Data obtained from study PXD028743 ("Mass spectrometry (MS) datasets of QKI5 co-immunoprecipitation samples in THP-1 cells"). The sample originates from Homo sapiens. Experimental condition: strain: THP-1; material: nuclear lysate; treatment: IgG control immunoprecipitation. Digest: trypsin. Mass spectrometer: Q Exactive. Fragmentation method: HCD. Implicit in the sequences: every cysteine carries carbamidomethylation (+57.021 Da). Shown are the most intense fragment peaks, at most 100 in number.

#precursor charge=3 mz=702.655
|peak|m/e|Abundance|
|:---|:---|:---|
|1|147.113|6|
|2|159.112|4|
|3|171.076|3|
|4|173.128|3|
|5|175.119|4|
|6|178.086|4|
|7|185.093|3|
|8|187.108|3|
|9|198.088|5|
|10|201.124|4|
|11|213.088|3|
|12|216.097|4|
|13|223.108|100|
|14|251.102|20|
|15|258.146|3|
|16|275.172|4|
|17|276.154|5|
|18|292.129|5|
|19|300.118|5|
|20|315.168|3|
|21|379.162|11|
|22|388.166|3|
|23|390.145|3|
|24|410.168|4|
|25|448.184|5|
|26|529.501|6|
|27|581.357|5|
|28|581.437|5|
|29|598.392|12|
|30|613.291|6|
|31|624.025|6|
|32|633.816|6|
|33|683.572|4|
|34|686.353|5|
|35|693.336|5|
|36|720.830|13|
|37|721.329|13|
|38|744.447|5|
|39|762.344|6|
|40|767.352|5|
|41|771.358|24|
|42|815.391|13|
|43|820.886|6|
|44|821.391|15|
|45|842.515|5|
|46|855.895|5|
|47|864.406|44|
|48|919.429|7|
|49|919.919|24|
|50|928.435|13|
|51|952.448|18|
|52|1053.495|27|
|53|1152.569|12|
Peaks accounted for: 147.113 = y1+ +K | 276.154 = y2+ +E | 315.168 = y5++ +H(ox)TV | 686.353 = y6+ +G | 815.391 = y7+ +E | 952.448 = y8+ +H | 1053.495 = y9+ +T | 1152.569 = y10+ +V | 720.830 = y12++ +CQ | 771.358 = y13++ +T | 820.886 = y14++ +V | 864.406 = y15++ +S | 928.435 = y16++ +Q | 251.102 = b2+ +SY | 379.162 = b3+ +Q | 258.146 = y2-H2O+ | 762.344 = y13-H2O++ | 855.895 = y15-NH3++ | 919.429 = y16-H2O++ | 919.919 = y16-NH3++ | 448.184 = b4-H2O+ | 223.108 = a2+ | 159.112 = internal-SV-CO | 173.128 = internal-VT-CO | 187.108 = internal-SV | 198.088 = internal-QS-H2O | 201.124 = internal-VT | 216.097 = internal-QS | 292.129 = internal-YQ | 388.166 = internal-CQV | 390.145 = internal-TCQ | 721.329 = y12++ 13C
Top candidate: SYQSVTCQVTHEGH(ox)TVEK
Conf.: 70%
Precursor neutral mass: 2104.943 Da